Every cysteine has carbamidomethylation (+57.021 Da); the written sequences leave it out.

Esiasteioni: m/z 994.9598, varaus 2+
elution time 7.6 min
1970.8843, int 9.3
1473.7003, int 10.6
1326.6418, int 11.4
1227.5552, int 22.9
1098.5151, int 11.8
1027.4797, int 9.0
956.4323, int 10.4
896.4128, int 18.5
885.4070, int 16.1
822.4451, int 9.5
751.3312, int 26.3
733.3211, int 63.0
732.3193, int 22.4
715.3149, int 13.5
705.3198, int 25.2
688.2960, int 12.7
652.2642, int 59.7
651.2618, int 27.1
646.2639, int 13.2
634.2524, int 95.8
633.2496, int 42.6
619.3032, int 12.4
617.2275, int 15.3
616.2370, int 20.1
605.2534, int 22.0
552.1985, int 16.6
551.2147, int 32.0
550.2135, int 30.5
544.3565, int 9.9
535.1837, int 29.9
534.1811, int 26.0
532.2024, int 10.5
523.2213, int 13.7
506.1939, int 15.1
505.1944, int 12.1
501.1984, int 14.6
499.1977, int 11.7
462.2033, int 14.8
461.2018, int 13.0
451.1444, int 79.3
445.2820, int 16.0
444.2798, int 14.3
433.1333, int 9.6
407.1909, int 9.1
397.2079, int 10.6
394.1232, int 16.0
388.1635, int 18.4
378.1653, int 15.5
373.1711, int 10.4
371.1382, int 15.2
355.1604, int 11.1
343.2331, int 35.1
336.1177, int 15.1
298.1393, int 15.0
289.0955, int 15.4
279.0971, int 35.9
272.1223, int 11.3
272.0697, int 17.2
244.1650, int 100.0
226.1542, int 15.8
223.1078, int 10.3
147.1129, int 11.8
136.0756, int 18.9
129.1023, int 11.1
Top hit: QCVQFVEAAAHESEQQK, probability 0.90
Theoretical neutral mass: 1987.9058 Da | Precursor error: -0.4 ppm | Explained intensity: 16% | Bonds covered: 11 of 16 | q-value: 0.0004
Peak assignments:
129.1023	y(1)-18
147.1129	y(1)
272.0697	b(2)-17
289.0955	b(2)
371.1382	b(3)-17
388.1635	b(3)
499.1977	b(4)-17
619.3032	y(5)
646.2639	b(5)-17
885.4070	y(7)
956.4323	y(8)
1027.4797	y(9)
1098.5151	y(10)
1227.5552	y(11)
1326.6418	y(12)
1473.7003	y(13)

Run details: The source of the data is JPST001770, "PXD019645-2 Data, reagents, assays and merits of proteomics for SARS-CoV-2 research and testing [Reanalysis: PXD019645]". The study provides deep-scale proteomes of cell lines used in SARS-CoV-2 research (Calu-3, Caco-2, ACE2-transfected A549 and Vero E6) and follows proteome changes in Vero E6 cells on viral infection. It also builds spectral libraries for DIA and PRM assays of SARS-CoV-2 proteins. Cleavage enzyme: trypsin. Spectrometer: Orbitrap Fusion Lumos.